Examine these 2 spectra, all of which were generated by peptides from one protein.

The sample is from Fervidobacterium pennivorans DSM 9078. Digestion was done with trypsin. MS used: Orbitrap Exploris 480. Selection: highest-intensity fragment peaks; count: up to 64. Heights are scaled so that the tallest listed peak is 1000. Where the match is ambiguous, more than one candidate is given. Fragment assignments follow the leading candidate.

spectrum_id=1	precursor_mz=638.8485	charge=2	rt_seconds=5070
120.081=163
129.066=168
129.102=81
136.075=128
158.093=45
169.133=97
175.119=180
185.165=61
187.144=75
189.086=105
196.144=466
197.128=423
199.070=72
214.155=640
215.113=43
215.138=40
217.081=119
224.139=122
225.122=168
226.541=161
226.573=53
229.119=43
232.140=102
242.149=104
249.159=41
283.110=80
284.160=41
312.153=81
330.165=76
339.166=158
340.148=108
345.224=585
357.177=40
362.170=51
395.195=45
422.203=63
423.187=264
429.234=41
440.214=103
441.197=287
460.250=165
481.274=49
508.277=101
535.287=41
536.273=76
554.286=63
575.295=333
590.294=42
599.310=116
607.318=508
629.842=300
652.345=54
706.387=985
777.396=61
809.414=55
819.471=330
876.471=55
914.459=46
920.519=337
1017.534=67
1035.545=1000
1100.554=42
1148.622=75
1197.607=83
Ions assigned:
175.12  y1 +R
232.14  y2 +G
345.22  y3 +L
460.25  y4 +D
607.32  y5 +F
706.39  y6 +V
819.47  y7 +I
920.52  y8 +T
1035.55  y9 +D
1148.62  y10 +I
242.15  b2 +QI
357.18  b3 +D
158.09  y1-17
215.11  y2-17
590.29  y5-17
1017.53  y9-18
224.14  b2-18
225.12  b2-17
339.17  b3-18
340.15  b3-17
440.21  b4-18
441.20  b4-17
554.29  b5-17
914.46  b8-18
214.16  a2
629.84  precursor-18^2+
187.14  int TI-28
189.09  int DT-28
197.13  int TI-18
199.07  int DT-18
215.14  int TI
217.08  int DT
229.12  int ID
312.15  int IDT-18
330.17  int IDT
362.17  int VFD
429.23  int DTIV
120.08  imm F
Proposed sequence: QIDTIVFDLGR 0.99
Probable co-eluting peptide: APNVVVNDIIVSEATIEK/3 at m/z 637.69, with b5 481.27, y7 777.40, b8 809.41, y8 876.47

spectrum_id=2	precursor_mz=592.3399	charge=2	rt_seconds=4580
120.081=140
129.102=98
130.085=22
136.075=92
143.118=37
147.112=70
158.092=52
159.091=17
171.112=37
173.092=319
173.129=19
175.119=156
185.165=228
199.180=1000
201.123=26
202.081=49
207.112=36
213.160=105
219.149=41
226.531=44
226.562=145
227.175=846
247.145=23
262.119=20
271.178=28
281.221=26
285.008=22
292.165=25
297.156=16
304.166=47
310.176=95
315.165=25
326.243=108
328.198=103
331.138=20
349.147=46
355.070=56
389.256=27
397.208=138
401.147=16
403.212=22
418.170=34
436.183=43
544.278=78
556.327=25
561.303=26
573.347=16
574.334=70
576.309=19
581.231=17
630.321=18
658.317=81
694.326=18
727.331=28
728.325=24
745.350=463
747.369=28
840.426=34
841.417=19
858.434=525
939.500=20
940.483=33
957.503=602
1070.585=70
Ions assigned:
147.11  y1 +K
310.18  y2 +Y
397.21  y3 +S
544.28  y4 +F
658.32  y5 +N
745.35  y6 +S
858.43  y7 +L
957.50  y8 +V
1070.59  y9 +L
227.18  b2 +LL
326.24  b3 +V
129.10  y1-18
130.09  y1-17
292.17  y2-18
728.33  y6-17
840.43  y7-18
939.50  y8-18
940.48  y8-17
199.18  a2
173.13  int LS-28
185.17  int LV-28
201.12  int LS
202.08  int SN
213.16  int LV
262.12  int NF
297.16  int LSN-18
315.17  int LSN
331.14  int SNF-18
349.15  int SNF
436.18  int SNFS
120.08  imm F
136.08  imm Y
Proposed sequence: LLVLSNFSYK 0.99

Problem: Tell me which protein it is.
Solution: Haloacid dehalogenase superfamily protein, subfamily IA, variant 3 with third motif having DD or ED (Ferpe_0734, H9UBG1).

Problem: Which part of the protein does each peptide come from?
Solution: QIDTIVFDLGR (5-15), LLVLSNFSYK (107-116).

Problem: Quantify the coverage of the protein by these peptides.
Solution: The sequence coverage is 21 of 206 residues, equal to 10%.